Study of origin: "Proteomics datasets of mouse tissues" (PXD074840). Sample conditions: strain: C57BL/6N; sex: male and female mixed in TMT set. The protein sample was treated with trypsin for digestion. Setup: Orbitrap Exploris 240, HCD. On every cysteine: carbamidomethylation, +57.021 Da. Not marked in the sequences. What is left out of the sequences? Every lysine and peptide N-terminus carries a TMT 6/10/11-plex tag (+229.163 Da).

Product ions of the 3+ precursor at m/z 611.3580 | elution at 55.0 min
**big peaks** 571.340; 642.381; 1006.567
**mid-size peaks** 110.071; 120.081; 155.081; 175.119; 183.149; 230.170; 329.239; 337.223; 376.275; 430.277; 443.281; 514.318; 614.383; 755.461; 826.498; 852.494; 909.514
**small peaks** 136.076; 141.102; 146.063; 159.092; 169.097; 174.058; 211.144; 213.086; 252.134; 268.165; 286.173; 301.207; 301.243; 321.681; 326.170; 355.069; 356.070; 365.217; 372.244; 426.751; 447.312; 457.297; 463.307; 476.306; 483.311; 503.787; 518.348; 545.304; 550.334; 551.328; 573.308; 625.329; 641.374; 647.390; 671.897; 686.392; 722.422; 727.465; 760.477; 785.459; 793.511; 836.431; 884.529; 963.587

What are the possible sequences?
AAAAGALAPGPLPDLAAR
Match confidence: near certain, 99%

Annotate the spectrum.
{"141.102": "internal AP-CO", "155.081": "internal PG", "169.097": "internal AP", "175.119": "y1+", "183.149": "internal PL-CO", "211.144": "internal PL", "213.086": "internal PD", "230.170": "tag ion", "252.134": "internal PGP", "268.165": "internal GPL", "301.207": "b1+", "321.681": "y6++", "326.170": "internal LPD", "365.217": "internal PGPL", "372.244": "b2+", "426.751": "y8++", "430.277": "y4+", "443.281": "b3+", "503.787": "y10++", "514.318": "b4+", "545.304": "y5+", "571.340": "b5+", "614.383": "a6+", "625.329": "y6-NH3+", "642.381": "b6+", "686.392": "y15-H2O++", "727.465": "a7+", "755.461": "b7+", "826.498": "b8+", "852.494": "y8+", "909.514": "y9+", "1006.567": "y10+"}

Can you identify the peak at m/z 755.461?
Peak m/z 755.461 -> b7+: the first 7 residues (AAAAGAL), charge 1+.

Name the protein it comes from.
UDP-N-acetylhexosamine pyrophosphorylase-like protein 1 (Uap1l1, Q3TW96), residues 53 to 70.

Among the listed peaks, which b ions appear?
b1, b2, b3, b4, b5, b6, b7 and b8.